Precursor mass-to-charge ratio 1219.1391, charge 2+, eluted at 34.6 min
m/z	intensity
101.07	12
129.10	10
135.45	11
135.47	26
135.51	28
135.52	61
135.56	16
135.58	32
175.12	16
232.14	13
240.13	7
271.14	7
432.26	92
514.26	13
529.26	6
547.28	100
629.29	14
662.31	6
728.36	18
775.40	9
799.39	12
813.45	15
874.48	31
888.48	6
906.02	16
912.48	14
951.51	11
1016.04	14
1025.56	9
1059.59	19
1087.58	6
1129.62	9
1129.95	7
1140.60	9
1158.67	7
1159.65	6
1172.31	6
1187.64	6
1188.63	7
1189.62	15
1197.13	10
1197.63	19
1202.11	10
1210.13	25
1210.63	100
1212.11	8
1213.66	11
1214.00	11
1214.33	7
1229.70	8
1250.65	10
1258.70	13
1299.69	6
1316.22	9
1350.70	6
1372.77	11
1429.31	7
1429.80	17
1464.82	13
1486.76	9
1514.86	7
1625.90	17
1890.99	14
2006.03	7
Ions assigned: Imm-Q 101.07 | y(1) 175.12 | y(2) 232.14 | y(4) 432.26 | y(5) 547.28 | y(6) 662.31 | y(7) 775.40 | y(8) 888.48 | b(8) 951.51 | y(10) 1087.58 | b(10) 1187.64 | parent-H2O^2 1210.13 | parent-NH3^2 1210.63 | y(11) 1250.65 | b(11) 1350.70 | y(13) 1486.76 | b(16) 1890.99 | b(17) 2006.03
Assignment: LAVYFSNRHVYAQIIDDTVGR
Estimated confidence: confident
Close rivals: none in contention
Formula: C110H169N31O32 | Calculated monoisotopic mass: 2436.2550 Da | Mass error: +3.5 ppm | Explained intensity: 42% | Bond coverage: 10 of 20 | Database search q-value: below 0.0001 | Protein match: Large ribosomal subunit protein uL18 (rplR, B2UQM6) | Position in protein: 30-50 | Residues the ladder does not order: L1-R8, H9-V10, A12-Q13, T18-V19
Likely co-fragmented peptide: AAQKDDVAIIDFKTTLDGKPVAEAVGKPVGFLEGR (3+, m/z 1219.33): b(3) 271.14 | b(5) 514.26 | b(6) 629.29 | b(7) 728.36 | b(8) 799.39 | y(8) 874.48 | b(9) 912.48 | b(10) 1025.56 | y(10) 1059.59 | b(11) 1140.60 | y(11) 1158.67 | y(12) 1229.70 | y(16) 1625.90

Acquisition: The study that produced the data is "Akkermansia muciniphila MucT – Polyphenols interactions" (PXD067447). The origin of the sample is Akkermansia muciniphila ATCC BAA-835. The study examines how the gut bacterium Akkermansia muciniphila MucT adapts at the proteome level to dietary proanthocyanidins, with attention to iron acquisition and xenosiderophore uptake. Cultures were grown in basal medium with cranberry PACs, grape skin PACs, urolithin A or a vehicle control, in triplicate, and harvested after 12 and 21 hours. Recorded for this sample: strain: MucT (ATCC BAA-835); material: cells; medium: basal medium; treatment: vehicle control; time: 12 h. Proteins were proteolysed with trypsin. Acquired on Orbitrap Exploris 480 with HCD.